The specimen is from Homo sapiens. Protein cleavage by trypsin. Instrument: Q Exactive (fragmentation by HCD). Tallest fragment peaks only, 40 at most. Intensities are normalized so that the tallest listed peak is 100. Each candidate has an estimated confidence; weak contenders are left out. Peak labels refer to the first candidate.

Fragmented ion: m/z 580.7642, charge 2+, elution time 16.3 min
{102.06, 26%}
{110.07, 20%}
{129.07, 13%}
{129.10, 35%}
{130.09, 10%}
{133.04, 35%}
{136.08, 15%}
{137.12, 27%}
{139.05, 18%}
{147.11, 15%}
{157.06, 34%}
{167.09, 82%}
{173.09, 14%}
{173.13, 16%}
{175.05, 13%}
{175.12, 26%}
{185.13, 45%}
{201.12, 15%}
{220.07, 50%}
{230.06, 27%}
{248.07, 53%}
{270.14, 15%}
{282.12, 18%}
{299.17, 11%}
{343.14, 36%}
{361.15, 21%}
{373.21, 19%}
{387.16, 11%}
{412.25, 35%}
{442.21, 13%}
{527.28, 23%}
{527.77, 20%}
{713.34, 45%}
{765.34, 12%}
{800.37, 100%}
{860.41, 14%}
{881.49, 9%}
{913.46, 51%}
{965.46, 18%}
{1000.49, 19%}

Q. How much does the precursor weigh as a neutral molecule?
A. (m/z − 1.00728) × 2 = 1159.514 Da.

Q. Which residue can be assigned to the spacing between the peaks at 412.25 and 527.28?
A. The difference is 115.03, which corresponds to aspartate (D), residue mass 115.03.

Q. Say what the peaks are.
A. y1 (185.13), y2 (299.17), y3 (412.25), y4 (527.28), y6 (713.34), y7 (800.37), y8 (913.46), y9 (1000.49), b2 (248.07), b3 (361.15), b2-H2O (230.06), b3-H2O (343.14), a1 (133.04), a2 (220.07), int. SL-CO (173.13), int. SL (201.12), imm E (102.06)

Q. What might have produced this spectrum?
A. C(+57.02)SLSGEDLNR(+10.01)
Confidence: 99%